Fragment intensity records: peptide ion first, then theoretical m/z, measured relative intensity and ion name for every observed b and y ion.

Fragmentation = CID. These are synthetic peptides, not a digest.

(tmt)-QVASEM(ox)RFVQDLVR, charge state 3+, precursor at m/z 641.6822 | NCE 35
274.19	20	y2
315.68	10	y5^2
358.23	82	b1
387.27	571	y3
457.30	71	b2
502.30	61	y4
516.80	51	y8^2
524.28	82	b7^2
528.33	133	b3
590.32	683	y9^2
597.81	92	b8^2
615.37	214	b4
630.36	245	y5
647.34	31	b9^2
654.84	20	y10^2
698.36	41	y11^2
711.37	61	b10^2
729.43	133	y6
733.87	41	y12^2
744.41	652	b5
768.89	999	b11^2
783.41	163	y13^2
825.43	255	b12^2
874.96	214	b13^2
876.49	153	y7
891.44	31	b6
1032.59	20	y8

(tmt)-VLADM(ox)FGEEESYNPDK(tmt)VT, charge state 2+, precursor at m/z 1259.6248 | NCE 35
442.32	117	b2
513.36	159	b3
576.39	627	y3
628.39	999	b4
641.33	32	y9^2
691.42	42	y4
770.37	42	y11^2
775.42	74	b5
788.47	595	y5
902.51	287	y6
922.49	96	b6
979.51	53	b7
1003.45	11	y15^2
1038.97	32	y16^2
1065.58	138	y7
1095.51	42	y17^2
1108.55	149	b8
1150.56	330	b16^2
1152.61	340	y8
1200.10	935	b17^2
1237.60	106	b9
1281.65	159	y9
1366.64	170	b10
1410.69	181	y10
1453.67	64	b11
1539.74	53	y11
1596.76	223	y12
1616.74	85	b12
1730.78	213	b13
1743.83	128	y13
1827.83	202	b14
1890.86	191	y14
1942.86	266	b15

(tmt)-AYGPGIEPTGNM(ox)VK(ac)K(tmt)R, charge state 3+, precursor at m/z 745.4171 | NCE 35
301.21	200	b1
351.74	20	y3^2
401.28	40	y4^2
464.27	220	b2
474.80	20	y5^2
521.29	280	b3
531.82	30	y6^2
532.38	30	y2
560.33	60	y7^2
610.85	20	y8^2
618.34	130	b4
659.38	999	y9^2
675.37	160	b5
702.48	519	y3
723.90	539	y10^2
780.44	50	y11^2
788.45	200	b6
801.55	30	y4
808.95	30	y12^2
857.48	310	y13^2
885.99	340	y14^2
917.49	839	b7
948.59	10	y5
967.52	410	y15^2
1014.55	10	b8
1030.57	200	b15^2
1062.63	10	y6
1115.59	60	b9
1119.65	10	y7
1172.61	10	b10
1220.70	20	y8
1286.66	10	b11
1317.75	60	y9
1532.76	10	b13

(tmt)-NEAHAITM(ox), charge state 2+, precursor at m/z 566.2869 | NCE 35
166.05	40	y1
267.10	509	y2
341.18	440	b4^2
344.21	20	b1
376.70	999	b5^2
380.18	90	y3
433.24	669	b6^2
451.22	100	y4
473.26	140	b2
483.76	699	b7^2
544.29	230	b3
588.28	40	y5
659.32	70	y6
681.35	340	b4
752.39	460	b5
865.47	899	b6
966.52	50	b7

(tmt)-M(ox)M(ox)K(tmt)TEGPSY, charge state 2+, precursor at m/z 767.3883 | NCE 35
269.11	10	y2
366.17	40	y3
377.21	80	b1
423.19	80	y4
491.78	60	b4^2
524.24	909	b2
556.30	999	b5^2
584.81	220	b6^2
633.34	30	b7^2
653.28	160	y6
676.85	350	b8^2
881.50	30	b3
982.55	50	b4
1010.54	70	y7
1111.59	70	b5
1157.57	70	y8
1168.61	40	b6

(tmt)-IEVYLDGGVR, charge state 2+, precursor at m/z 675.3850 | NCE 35
343.25	80	b1
388.23	999	y4
390.21	30	y7^2
472.30	170	b2
503.26	150	y5
504.26	50	y9^2
571.37	130	b3
616.34	30	y6
734.43	170	b4
779.40	70	y7
847.51	150	b5
878.47	70	y8
962.54	899	b6
1007.52	100	y9
1019.56	20	b7
1076.58	40	b8
1175.65	40	b9